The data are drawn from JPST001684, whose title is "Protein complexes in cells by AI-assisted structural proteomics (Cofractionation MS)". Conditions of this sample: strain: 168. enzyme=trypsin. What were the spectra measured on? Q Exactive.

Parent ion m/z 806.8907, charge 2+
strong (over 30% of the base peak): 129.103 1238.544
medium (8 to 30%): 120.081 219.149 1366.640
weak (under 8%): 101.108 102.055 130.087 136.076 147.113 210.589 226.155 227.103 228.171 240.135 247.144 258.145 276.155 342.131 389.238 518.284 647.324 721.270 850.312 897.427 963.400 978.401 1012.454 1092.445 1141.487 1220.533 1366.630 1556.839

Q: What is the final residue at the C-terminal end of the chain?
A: Lysine, K.

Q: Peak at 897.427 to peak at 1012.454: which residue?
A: gap=115.027; residue=aspartate (D); residue mass=115.027

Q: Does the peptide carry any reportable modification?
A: Nope.

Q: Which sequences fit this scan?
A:
  FVKPEDSYEELEK, 99%

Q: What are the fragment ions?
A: K immonium = 101.108 | E immonium = 102.055 | F immonium = 120.081 | y1-H2O = 129.103 | y1-NH3 = 130.087 | Y immonium = 136.076 | y1 = 147.113 | a2 = 219.149 | int KP = 226.155 | int PE = 227.103 | int VK = 228.171 | b2 = 247.144 | y2-H2O = 258.145 | y2 = 276.155 | int PED = 342.131 | y3 = 389.238 | y4 = 518.284 | y5 = 647.324 | int PEDSYE = 721.270 | y7 = 897.427 | y8 = 1012.454 | y9 = 1141.487 | y10-H2O = 1220.533 | y10 = 1238.544 | y11 = 1366.640

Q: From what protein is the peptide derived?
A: Serine--tRNA ligase (serS, P37464), residues 289 to 301.